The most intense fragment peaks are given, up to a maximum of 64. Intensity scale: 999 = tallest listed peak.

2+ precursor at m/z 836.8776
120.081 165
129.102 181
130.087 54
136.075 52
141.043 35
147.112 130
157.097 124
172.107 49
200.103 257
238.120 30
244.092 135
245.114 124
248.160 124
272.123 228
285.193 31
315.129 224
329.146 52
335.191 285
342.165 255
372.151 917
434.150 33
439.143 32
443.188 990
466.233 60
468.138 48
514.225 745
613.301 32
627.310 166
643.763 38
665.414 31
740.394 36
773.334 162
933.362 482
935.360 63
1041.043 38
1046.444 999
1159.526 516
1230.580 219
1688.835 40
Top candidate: [+43.0058]-GVDGAAILC[+57.0215]C[+57.0215]FMSTK, fairly confident
Mods: carbamylation on the N-terminus, carbamidomethylation on C9 and carbamidomethylation on C10
Bond coverage: 13 of 14
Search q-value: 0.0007
Organism: Nematostella vectensis
Residues the ladder does not order: G1-V2
Assigned peaks:
  120.081 F immonium
  129.102 y1-H2O
  130.087 y1-NH3
  147.112 y1
  172.107 a2
  200.103 b2
  244.092 DGA internal
  248.160 y2
  272.123 VDG internal
  315.129 b3
  335.191 y3
  372.151 b4
  434.150 LC[+57.0215]C[+57.0215] internal
  439.143 C[+57.0215]FM internal
  443.188 b5
  466.233 y4
  468.138 C[+57.0215]C[+57.0215]F internal
  514.225 b6
  613.301 y5
  627.310 b7
  740.394 b8
  773.334 y6
  933.362 y7
  1046.444 y8
  1159.526 y9

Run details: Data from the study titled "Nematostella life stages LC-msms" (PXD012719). Material from Nematostella vectensis was analysed. The enzyme used for digestion was trypsin. Recorded on Q Exactive. Peaks come from MaxQuant's processed lists, in which most multiply charged fragments are given as 1+.